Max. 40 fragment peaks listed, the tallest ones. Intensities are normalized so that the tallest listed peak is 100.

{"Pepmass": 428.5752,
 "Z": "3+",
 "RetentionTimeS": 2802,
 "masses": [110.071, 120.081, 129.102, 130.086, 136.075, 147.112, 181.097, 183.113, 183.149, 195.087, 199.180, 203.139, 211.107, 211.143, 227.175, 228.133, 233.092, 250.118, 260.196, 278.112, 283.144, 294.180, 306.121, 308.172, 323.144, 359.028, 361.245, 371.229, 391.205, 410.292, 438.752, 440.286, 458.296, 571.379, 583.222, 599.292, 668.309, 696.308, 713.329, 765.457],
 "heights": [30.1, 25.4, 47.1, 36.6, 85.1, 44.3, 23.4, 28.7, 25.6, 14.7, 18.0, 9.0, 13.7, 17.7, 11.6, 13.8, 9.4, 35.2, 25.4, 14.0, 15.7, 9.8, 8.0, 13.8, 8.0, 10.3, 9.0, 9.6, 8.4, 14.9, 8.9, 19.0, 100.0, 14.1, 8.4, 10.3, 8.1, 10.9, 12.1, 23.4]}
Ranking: {"LNYQGHIPTLK": 0.99}
Error: +0.3 ppm | Matched intensity: 73% | Bond coverage: 7 of 10 | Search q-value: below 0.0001 | Order not fixed by the main ion series: L1-N2, Y3-Q4, G5-H6
Fragment ions: immonium H (110.071) | y1-H2O (129.102) | y1-NH3 (130.086) | immonium Y (136.075) | y1 (147.112) | IP-CO internal (183.149) | GH internal (195.087) | b2-NH3 (211.107) | IP internal (211.143) | b2 (228.133) | NY-CO internal (250.118) | y2 (260.196) | NY internal (278.112) | GHI internal (308.172) | QGH internal (323.144) | y3 (361.245) | y8-NH3++ (438.752) | y4-H2O (440.286) | y4 (458.296) | y5 (571.379) | b6-NH3 (696.308) | b6 (713.329) | y7 (765.457)

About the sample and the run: Material from Drosophila melanogaster was analysed. The protease used was trypsin. Instrument and fragmentation method: Q Exactive, HCD.